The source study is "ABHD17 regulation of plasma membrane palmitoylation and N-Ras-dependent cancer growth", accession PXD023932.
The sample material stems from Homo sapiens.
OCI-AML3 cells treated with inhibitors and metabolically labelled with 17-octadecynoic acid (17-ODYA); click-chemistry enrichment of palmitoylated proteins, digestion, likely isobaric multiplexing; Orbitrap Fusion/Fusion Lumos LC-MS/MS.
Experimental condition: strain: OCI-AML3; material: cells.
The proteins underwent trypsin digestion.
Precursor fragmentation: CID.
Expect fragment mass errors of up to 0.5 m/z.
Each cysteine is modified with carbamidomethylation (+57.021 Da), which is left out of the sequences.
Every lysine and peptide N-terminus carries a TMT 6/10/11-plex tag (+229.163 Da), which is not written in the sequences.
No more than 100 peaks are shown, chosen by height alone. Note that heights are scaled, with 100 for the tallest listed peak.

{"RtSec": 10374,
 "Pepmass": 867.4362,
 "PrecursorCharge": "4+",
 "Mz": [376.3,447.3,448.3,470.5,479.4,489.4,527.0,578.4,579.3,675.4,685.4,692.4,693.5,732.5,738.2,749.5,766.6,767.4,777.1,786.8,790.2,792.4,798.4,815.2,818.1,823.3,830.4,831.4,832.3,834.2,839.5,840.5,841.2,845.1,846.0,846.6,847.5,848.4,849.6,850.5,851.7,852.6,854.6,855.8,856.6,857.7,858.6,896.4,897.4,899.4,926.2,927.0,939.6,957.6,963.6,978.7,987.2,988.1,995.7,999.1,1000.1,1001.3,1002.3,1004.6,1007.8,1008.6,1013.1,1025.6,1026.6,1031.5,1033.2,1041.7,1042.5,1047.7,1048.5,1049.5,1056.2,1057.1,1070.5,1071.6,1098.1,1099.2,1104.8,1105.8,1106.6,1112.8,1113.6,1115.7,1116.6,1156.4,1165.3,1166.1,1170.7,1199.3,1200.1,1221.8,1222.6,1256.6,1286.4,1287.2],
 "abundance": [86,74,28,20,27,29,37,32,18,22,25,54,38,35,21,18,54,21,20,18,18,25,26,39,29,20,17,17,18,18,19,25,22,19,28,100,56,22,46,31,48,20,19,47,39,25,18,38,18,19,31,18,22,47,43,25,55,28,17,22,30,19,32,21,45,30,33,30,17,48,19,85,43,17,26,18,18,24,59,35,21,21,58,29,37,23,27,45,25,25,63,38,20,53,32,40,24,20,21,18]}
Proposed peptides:
1) LDLNGNTLGEEGCEQLQEVLEGFNMAK - 99%
Modifications: only the fixed ones | Calculated monoisotopic mass: 3465.7162 Da | Error: -0.1 ppm | Matched intensity: 28% | Backbone bonds with an ion: 16 of 26 | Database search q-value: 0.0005 | Neutral mass: 3465.716 Da | Order taken from the database: L1-N4, G5-T7, C13-L16, Q17-E18
Fragment annotation: y1 376.3 | y2 447.3 | y2 iso1 448.3 | y3 578.4 | y4-NH3 675.4 | b4 685.4 | y4 692.4 | y5 839.5 | y6 896.4 | y6 iso1 897.4 | b7 957.6 | b16^2+ 987.2 | y15^2+ 1013.1 | y7 1025.6 | y7 iso1 1026.6 | y16^2+ 1041.7 | b18^2+ 1115.7 | b19^2+ 1165.3 | y18^2+ 1170.7 | y19^2+ 1199.3 | b20^2+ 1221.8